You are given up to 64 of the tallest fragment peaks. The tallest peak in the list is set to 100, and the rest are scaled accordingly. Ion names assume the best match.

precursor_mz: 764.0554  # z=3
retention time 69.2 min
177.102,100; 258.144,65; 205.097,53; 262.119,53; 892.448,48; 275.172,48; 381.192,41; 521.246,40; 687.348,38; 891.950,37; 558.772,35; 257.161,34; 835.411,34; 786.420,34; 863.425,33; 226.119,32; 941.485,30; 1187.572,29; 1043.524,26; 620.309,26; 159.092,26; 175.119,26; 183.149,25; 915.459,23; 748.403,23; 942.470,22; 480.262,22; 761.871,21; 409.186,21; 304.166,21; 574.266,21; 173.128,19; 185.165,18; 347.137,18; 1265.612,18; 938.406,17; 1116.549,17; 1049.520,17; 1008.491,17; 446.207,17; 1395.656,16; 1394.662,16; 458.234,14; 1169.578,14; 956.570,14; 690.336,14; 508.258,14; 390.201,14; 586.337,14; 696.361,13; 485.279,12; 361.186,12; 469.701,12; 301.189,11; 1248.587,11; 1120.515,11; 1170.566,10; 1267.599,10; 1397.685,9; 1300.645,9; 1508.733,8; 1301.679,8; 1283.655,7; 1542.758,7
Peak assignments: 275.17 is y(2) | 390.20 is y(3) | 521.25 is y(4) | 620.31 is y(5) | 748.40 is y(6) | 863.43 is y(7) | 1049.52 is y(9) | 1265.61 is y(11) | 1394.66 is y(12) | 761.87 is y(13)^2 | 835.41 is y(14)^2 | 891.95 is y(15)^2 | 941.49 is y(16)^2 | 1043.52 is y(18)^2 | 205.10 is b(2) | 262.12 is b(3) | 409.19 is b(4) | 508.26 is b(5) | 1542.76 is b(14) | 1008.49 is b(18)^2 | 257.16 is y(2)-H2O | 258.14 is y(2)-NH3 | 1248.59 is y(11)-NH3 | 942.47 is b(17)-NH3^2 | 177.10 is a(2) | 381.19 is a(4) | 480.26 is a(5) | 304.17 is internal-GFV | 892.45 is y(15)^2 M+1 | 1395.66 is y(12) M+1
Candidate peptides:
1. GFGFVLFKESESVDKVMDQK	very high
Precursor mass error: +4.0 ppm; Share of listed intensity explained: 61%; Protein: Heterogeneous nuclear ribonucleoprotein D0 (Hnrnpd, Q60668); Organism: Mus musculus; Measured neutral mass: 2289.144 Da

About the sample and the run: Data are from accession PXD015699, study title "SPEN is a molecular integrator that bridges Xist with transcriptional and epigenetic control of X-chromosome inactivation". This one is from Mus musculus. Experimental condition: material: nuclear extract; extract: GFP-trap immunoprecipitate. Proteins were digested with trypsin. How were the spectra acquired? On Q Exactive HF-X, using HCD.